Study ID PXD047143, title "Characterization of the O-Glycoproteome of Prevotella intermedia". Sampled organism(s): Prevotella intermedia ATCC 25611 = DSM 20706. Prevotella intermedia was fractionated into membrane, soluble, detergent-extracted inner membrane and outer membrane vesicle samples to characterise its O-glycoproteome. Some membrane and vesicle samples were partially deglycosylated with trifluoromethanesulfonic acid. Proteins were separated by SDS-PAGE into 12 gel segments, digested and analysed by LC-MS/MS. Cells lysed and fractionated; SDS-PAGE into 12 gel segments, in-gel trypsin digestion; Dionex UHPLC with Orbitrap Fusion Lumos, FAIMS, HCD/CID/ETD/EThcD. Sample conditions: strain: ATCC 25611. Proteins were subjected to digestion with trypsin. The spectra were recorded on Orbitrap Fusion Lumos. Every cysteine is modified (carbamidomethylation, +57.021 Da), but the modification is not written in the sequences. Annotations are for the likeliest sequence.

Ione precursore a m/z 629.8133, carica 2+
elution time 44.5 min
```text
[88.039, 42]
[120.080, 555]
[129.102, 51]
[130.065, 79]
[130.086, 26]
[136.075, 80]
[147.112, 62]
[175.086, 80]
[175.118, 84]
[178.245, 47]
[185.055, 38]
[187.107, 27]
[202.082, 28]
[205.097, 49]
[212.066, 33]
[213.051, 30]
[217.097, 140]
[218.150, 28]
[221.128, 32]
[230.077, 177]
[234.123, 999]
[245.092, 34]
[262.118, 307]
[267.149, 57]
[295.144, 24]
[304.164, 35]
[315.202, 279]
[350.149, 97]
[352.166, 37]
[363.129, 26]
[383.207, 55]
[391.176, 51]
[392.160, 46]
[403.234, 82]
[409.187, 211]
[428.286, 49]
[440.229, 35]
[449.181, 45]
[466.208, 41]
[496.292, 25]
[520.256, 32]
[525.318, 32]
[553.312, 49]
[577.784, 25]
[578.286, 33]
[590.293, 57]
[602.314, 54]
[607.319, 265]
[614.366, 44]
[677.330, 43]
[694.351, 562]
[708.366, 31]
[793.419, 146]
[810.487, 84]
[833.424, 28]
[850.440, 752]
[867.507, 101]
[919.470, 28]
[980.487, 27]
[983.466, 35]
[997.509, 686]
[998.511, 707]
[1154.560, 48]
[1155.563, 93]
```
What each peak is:
mz,ion
175.118,y1 +R
607.319,y5
304.164,y5^2
694.351,y6 +S
793.419,y7 +V
850.440,y8 +G
997.509,y9 +F
262.118,b2 +NF
409.187,b3 +F
466.208,b4 +G
590.293,y5-17
677.330,y6-17
980.487,y9-17
245.092,b2-17
391.176,b3-18
392.160,b3-17
449.181,b4-17
234.123,a2
187.107,int. VS
205.097,int. FG
267.149,int. FF-28
295.144,int. FF
352.166,int. FFG
120.080,imm. F
998.511,y9 isotope
Peptide: NFFGVSPTSFR
Estimated probability: 0.99
Mods: none | Theoretical neutral mass: 1257.6142 Da | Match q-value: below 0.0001 | Stretches of unproven order: N1-F2, P7-F10
Further peaks fit a co-eluting peptide: DNYGPVWIPAK/2 at m/z 630.32, with y1 147.112, y2 218.150, b2 230.077, y3 315.202, y4 428.286, y5 614.366, y7 810.487, y8 867.507